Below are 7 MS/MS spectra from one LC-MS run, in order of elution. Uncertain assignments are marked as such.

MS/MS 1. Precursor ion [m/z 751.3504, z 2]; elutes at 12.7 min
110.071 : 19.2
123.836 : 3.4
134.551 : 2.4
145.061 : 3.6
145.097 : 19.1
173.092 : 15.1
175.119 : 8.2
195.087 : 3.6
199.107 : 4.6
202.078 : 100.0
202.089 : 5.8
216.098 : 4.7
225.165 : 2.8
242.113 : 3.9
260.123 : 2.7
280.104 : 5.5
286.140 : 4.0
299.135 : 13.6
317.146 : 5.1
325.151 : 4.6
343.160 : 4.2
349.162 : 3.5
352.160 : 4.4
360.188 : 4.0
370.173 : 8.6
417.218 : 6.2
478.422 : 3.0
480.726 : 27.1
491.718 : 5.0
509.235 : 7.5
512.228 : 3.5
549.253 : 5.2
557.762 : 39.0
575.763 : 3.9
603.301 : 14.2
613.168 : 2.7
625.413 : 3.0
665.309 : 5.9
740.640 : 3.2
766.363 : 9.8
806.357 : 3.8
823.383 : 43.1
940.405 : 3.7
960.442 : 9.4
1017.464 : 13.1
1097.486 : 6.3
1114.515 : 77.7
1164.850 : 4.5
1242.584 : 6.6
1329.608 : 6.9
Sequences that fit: {"TASGAPGHGYWQNR": "near certain"}
Bonds covered: 11 of 13 | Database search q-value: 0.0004
Matched peaks: 175.119 is y1; 417.218 is y3; 603.301 is y4; 766.363 is y5; 823.383 is y6; 960.442 is y7; 480.726 is y7(2+); 1017.464 is y8; 509.235 is y8(2+); 1114.515 is y9; 557.762 is y9(2+); 1242.584 is y11; 1329.608 is y12; 665.309 is y12(2+); 173.092 is b2; 260.123 is b3; 317.146 is b4; 806.357 is y6-17; 1097.486 is y9-17; 549.253 is y9-17(2+); 242.113 is b3-18; 299.135 is b4-18; 370.173 is b5-18; 145.097 is a2; 145.061 is internal SG; 195.087 is internal GH; 216.098 is internal ASG; 349.162 is internal PGHG; 512.228 is internal PGHGY; 110.071 is Imm-H

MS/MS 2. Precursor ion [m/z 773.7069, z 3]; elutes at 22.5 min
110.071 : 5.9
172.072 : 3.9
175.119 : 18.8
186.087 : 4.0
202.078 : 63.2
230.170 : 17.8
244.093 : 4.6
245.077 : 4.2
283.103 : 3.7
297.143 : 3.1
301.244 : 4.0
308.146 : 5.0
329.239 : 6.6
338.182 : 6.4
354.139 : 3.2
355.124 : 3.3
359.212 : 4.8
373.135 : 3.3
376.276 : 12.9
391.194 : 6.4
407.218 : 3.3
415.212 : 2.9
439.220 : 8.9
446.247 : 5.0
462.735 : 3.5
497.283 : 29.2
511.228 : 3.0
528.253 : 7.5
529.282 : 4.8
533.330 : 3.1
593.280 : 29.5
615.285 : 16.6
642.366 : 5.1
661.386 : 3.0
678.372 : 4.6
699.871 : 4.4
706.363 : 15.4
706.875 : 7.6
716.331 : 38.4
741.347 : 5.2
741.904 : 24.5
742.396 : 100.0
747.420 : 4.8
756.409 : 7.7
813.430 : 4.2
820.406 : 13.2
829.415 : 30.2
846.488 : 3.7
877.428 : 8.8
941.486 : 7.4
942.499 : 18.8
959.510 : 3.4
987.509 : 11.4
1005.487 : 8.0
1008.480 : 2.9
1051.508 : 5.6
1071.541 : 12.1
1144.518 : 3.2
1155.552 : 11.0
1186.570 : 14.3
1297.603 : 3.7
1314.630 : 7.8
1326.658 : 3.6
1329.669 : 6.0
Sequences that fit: not identified

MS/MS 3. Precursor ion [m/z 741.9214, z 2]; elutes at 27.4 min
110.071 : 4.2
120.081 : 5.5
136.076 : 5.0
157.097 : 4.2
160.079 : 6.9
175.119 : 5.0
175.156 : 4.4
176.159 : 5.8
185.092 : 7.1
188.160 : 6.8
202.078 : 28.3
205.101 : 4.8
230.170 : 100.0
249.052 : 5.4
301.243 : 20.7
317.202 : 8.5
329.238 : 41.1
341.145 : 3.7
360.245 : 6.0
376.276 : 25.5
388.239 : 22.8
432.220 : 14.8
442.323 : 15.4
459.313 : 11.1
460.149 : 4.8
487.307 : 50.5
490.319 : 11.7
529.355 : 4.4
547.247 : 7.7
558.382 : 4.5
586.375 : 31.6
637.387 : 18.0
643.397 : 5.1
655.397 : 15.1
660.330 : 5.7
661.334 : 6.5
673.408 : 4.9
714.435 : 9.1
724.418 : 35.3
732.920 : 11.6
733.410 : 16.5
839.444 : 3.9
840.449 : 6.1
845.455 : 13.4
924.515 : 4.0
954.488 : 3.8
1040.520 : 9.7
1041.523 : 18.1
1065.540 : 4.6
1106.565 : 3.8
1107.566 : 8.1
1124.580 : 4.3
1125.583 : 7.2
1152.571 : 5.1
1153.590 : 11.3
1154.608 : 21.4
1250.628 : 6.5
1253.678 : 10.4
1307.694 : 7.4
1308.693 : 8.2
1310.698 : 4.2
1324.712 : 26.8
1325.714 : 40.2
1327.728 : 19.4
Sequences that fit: {"(tmt)-GVADVSSFGGK(tmt) isolated at M+1": "long shot", "(tmt)-VGADVSSFGGK(tmt) isolated at M+1": "long shot"}
Matched peaks (first sequence): 376.276 is y1; 490.319 is y3; 637.387 is y4; 724.418 is y5; 845.455 is b7; 1106.565 is b10; 120.081 is Imm-F; 230.170 is intact tag; 1107.566 is b10 isotope

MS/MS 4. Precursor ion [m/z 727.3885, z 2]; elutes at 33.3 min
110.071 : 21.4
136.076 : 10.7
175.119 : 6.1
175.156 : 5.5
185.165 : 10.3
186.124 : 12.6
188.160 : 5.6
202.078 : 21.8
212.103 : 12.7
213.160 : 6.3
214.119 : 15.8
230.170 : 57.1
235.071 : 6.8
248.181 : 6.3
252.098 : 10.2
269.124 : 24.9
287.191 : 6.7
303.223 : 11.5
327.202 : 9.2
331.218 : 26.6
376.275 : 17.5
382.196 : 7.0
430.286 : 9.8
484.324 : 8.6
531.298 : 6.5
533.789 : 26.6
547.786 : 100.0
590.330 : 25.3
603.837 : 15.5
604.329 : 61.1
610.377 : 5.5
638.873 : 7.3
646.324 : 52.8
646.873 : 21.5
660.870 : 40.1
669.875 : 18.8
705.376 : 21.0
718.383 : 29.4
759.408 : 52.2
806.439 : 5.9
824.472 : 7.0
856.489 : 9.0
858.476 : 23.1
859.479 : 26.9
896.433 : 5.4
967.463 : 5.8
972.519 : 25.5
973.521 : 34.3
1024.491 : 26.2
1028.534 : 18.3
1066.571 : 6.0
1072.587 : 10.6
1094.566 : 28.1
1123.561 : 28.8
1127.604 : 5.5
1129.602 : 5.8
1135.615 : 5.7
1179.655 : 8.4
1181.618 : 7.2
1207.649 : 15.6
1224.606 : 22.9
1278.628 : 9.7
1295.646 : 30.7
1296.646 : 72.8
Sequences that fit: {"(tmt)-TVGAGQVTEIID, carrying a sodium ion in place of a proton (+21.982 Da) at an undetermined site": "likely"}
Matched peaks: 896.433 is y8; 967.463 is y9; 1024.491 is y10; 1123.561 is y11; 331.218 is b1; 430.286 is b2; 1094.566 is b9; 1207.649 is b10; 303.223 is a1; 1066.571 is a9; 1179.655 is a10; 718.383 is p-18(2+); 230.170 is intact tag

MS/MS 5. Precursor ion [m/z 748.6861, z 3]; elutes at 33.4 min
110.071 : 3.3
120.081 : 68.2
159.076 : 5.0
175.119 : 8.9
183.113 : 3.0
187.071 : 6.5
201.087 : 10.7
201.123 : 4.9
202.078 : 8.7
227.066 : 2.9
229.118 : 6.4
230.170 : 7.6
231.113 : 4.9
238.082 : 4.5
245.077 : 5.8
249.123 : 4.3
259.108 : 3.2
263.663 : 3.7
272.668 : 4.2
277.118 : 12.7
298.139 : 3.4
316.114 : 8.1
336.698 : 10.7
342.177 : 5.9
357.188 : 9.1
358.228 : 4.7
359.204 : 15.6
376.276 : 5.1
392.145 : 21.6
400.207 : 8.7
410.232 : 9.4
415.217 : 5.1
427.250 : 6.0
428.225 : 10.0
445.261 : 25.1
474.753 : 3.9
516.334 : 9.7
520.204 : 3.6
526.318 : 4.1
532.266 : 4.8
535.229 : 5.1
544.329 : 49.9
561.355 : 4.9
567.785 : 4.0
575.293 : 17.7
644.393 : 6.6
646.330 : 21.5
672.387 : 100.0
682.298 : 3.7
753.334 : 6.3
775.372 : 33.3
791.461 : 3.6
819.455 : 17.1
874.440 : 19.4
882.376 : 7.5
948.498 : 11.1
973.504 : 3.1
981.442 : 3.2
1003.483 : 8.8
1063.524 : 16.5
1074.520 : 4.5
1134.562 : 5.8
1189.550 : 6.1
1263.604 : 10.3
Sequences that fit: {"(tmt)-GASVQFEDAEVEAFC(cam)P(ox)SR": "toss-up"}
Matched peaks: 175.119 is y1; 535.229 is y4; 682.298 is y5; 753.334 is y6; 882.376 is y7; 981.442 is y8; 358.228 is b2; 445.261 is b3; 544.329 is b4; 672.387 is b5; 819.455 is b6; 948.498 is b7; 1063.524 is b8; 1134.562 is b9; 1263.604 is b10; 357.188 is y3-18; 427.250 is b3-18; 526.318 is b4-18; 516.334 is a4; 644.393 is a5; 791.461 is a6; 159.076 is internal AS; 187.071 is internal DA; 201.087 is internal AE; 201.123 is internal EV-28; 227.066 is internal ED-18; 229.118 is internal EV; 245.077 is internal ED; 249.123 is internal FE-28; 259.108 is internal FE-18; 277.118 is internal FE; 316.114 is internal EDA; 392.145 is internal FED; 520.204 is internal QFED; 120.081 is Imm-F; 230.170 is intact tag

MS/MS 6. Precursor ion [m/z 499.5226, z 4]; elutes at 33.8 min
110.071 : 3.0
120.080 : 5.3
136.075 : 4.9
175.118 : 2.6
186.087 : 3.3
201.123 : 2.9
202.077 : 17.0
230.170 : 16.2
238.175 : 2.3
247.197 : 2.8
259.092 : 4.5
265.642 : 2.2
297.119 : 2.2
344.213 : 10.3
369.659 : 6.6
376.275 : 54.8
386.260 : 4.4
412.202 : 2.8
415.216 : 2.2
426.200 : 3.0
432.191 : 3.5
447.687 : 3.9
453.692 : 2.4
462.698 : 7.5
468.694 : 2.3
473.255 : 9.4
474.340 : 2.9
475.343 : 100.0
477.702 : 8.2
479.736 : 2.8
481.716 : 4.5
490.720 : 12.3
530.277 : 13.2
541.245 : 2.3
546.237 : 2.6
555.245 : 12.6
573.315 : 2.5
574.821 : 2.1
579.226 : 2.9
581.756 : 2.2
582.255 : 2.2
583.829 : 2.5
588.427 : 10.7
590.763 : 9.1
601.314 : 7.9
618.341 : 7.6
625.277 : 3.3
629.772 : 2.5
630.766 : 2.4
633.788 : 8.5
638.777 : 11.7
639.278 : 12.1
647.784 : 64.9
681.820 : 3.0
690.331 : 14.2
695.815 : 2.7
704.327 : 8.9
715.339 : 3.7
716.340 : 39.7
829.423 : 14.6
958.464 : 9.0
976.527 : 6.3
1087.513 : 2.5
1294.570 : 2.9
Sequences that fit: {"(tmt)-NEGADIEEANLIVK(tmt) with a sodium ion in place of a proton (+21.982 Da); the site is not settled": "very likely"}
Matched peaks: 376.275 is y1; 475.343 is y2; 238.175 is y2(2+); 588.427 is y3; 583.829 is y8(2+); 344.213 is b1; 473.255 is b2; 530.277 is b3; 601.314 is b4; 716.340 is b5; 829.423 is b6; 958.464 is b7; 1294.570 is b10; 573.315 is a4; 186.087 is internal AN; 230.170 is intact tag

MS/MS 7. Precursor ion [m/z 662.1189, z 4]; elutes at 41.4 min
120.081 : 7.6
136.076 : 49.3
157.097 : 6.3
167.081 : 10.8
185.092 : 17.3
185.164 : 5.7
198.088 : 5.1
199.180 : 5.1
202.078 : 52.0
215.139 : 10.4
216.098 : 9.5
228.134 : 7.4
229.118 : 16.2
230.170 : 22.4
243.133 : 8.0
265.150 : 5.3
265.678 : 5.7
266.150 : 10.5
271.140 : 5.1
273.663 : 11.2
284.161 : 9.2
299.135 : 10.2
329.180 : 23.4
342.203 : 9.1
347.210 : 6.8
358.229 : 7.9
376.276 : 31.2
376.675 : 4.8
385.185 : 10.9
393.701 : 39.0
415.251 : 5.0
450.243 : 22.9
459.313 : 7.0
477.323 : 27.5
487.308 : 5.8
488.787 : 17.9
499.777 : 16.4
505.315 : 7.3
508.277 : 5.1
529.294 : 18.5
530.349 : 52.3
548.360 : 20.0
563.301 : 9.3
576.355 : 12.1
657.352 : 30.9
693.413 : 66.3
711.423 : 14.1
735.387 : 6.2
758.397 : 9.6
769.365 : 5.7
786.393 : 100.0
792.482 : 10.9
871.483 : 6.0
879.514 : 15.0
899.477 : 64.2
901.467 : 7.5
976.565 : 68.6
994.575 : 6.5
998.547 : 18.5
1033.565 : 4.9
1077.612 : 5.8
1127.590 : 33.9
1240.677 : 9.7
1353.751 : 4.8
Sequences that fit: no confident match

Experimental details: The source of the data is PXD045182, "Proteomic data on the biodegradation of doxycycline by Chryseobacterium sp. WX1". Source species: Chryseobacterium sp. P567. Experimental condition: strain: WX1; material: cells; time: 24 h; medium: doxycycline degradation medium. Enzyme: trypsin. Run on Orbitrap Exploris 480, fragmented with HCD.